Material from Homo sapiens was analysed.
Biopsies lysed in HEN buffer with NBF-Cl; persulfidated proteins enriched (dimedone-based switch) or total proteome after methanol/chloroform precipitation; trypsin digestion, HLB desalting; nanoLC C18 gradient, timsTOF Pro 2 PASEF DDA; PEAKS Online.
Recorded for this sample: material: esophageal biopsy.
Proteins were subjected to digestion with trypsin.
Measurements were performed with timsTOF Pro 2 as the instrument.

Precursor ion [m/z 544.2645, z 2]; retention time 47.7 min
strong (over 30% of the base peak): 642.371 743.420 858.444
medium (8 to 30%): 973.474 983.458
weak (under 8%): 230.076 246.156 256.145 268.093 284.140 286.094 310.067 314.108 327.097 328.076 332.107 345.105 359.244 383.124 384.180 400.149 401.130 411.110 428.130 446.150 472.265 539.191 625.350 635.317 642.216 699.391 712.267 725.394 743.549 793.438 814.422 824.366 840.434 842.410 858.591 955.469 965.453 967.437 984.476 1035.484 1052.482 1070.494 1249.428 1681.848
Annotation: y2 = 246.156; y3 = 359.244; y5 = 642.371; y6 = 743.420; y7 = 858.444; y8 = 973.474; b2 = 230.076; b3 = 345.105; b4 = 446.150; y5-NH3 = 625.350; y7-H2O = 840.434; y8-H2O = 955.469; b3-H2O = 327.097; b3-NH3 = 328.076; b6-NH3 = 712.267; b7-H2O = 824.366; PW-CO internal = 256.145; PW internal = 284.140; DDT internal = 332.107
Proposed sequence: NDDTPWIAR
Assignment confidence: high
Monoisotopic mass: 1086.5094 Da
Bond coverage: 6 of 8
Protein: Guanylate-binding protein 6 (GBP6, Q6ZN66)
Residues: 587-595
Protein's organism: Homo sapiens
Measured neutral mass: 1086.514 Da
Residues the ladder does not order: P5-W6, A8-R9